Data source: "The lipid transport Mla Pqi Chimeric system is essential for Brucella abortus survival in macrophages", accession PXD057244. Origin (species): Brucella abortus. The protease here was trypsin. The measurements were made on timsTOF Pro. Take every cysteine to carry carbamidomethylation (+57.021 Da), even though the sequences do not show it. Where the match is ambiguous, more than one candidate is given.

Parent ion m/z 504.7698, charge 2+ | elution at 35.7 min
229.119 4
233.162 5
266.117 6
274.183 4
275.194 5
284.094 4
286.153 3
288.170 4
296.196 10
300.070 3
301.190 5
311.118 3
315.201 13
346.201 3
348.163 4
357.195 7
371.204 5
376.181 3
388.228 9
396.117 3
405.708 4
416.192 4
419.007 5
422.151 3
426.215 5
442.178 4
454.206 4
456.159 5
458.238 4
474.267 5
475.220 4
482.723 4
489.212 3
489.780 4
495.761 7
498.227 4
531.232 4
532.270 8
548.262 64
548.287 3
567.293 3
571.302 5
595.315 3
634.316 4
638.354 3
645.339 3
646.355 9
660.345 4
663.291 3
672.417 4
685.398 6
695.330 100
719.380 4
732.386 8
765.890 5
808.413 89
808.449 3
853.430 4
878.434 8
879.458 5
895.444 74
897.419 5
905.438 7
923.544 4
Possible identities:
1. LSLFCNVR 0.99
PTMs: only the fixed ones
Formula: C44H73N13O12S
Monoisotopic mass: 1007.5222 Da
Precursor mass error: +2.8 ppm
Matched intensity: 63%
Bonds covered: 6 of 7
Protein match: CTP synthase (pyrG, Q57D05)
Residues: 223-230
Species: Brucella abortus
Order not shown by the fragments: V7-R8
Fragment matches: y2 = 274.183; y3 = 388.228; y4 = 548.262; y5 = 695.330; y5^2+ = 348.163; y6 = 808.413; y7 = 895.444; y3-NH3 = 371.204; y4-NH3 = 531.232; y4-NH3^2+ = 266.117; y7-NH3 = 878.434; b3-H2O = 296.196; precursor-H2O^2+ = 495.761; int(FCN) = 422.151